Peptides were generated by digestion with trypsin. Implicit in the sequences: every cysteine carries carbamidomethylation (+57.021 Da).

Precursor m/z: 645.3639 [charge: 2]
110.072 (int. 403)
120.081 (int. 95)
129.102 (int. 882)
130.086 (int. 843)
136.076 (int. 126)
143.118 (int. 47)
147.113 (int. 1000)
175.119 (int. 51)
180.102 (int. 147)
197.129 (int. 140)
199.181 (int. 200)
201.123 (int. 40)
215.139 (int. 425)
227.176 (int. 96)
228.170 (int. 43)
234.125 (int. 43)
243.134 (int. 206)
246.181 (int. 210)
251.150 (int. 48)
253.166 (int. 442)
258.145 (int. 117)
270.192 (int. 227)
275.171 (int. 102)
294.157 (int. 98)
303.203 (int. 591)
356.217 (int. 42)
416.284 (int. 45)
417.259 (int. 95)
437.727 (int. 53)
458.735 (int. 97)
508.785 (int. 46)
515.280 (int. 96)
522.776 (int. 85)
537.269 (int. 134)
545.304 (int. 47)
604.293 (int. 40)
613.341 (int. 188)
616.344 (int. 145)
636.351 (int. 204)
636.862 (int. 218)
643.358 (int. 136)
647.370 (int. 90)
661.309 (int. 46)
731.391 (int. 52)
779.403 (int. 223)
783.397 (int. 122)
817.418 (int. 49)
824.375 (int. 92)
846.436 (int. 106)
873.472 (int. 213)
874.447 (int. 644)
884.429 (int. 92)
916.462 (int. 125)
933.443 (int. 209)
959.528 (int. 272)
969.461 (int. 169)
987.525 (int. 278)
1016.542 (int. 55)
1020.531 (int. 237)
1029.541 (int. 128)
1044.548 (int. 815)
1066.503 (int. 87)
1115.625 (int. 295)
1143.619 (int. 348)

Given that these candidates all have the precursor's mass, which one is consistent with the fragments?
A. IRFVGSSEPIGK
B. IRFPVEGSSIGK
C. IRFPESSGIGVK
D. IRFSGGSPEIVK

C (IRFPESSGIGVK). Matched b and y ion counts: 6 for A, 6 for B, 17 for C and 9 for D.

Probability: 0.99
Ion assignments: {"y1": 147.113, "y2": 246.181, "y3": 303.203, "y4": 416.284, "y7": 647.370, "y9": 873.472, "y10": 1020.531, "b2": 270.192, "b3": 417.259, "b5": 643.358, "b7": 817.418, "b8": 874.447, "b8++": 437.727, "b9": 987.525, "b10": 1044.548, "b10++": 522.776, "b11": 1143.619, "y1-H2O": 129.102, "y1-NH3": 130.086, "y2-H2O": 228.170, "b2-NH3": 253.166, "a9": 959.528, "a11": 1115.625, "parent-H2O++": 636.351, "internal SGI": 258.145, "Imm-F": 120.081}